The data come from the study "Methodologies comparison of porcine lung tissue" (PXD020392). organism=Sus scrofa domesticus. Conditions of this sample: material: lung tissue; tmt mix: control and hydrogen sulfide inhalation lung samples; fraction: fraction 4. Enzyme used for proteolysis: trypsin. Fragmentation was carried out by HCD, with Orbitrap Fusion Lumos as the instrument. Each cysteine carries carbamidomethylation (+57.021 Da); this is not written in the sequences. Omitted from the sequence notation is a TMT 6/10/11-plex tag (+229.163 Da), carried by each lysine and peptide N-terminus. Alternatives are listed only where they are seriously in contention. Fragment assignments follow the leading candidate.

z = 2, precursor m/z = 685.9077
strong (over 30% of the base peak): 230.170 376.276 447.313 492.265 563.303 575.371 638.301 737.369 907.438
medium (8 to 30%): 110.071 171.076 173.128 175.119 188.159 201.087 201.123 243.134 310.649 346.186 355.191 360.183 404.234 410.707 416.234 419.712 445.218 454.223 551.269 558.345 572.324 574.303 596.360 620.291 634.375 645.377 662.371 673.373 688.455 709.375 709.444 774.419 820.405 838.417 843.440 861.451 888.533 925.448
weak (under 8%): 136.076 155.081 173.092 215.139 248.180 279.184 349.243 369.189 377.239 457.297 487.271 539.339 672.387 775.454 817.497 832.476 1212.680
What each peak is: y1 +K = 376.276 | y2 +Y = 539.339 | y3 +G = 596.360 | y4 +I = 709.444 | b1 +F = 377.239 | b2 +D = 492.265 | b3 +A = 563.303 | b4 +V = 662.371 | b5 +I = 775.454 | b6 +G = 832.476 | a1 = 349.243 | a4 = 634.375 | imm(Y) = 136.076 | intact tag = 230.170
Candidates:
* FDAVIGYK, probability 0.99
PTMs: only the fixed ones; Elemental formula: C60[13C]8H105N11[15N]2O16; Error: -0.2 ppm; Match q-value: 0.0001; Precursor neutral mass: 1369.801 Da; Residues whose order the peaks leave open: none
Probable co-eluting peptide: SSM[Oxidation]SVTSLEAELQAK (3+), giving b2 = 404.234 | y2 = 447.313 | b3 = 551.269 | y3 = 575.371 | b4 = 638.301 | y4 = 688.455 | b5 = 737.369 | y5 = 817.497 | b6 = 838.417 | y6 = 888.533 | b7 = 925.448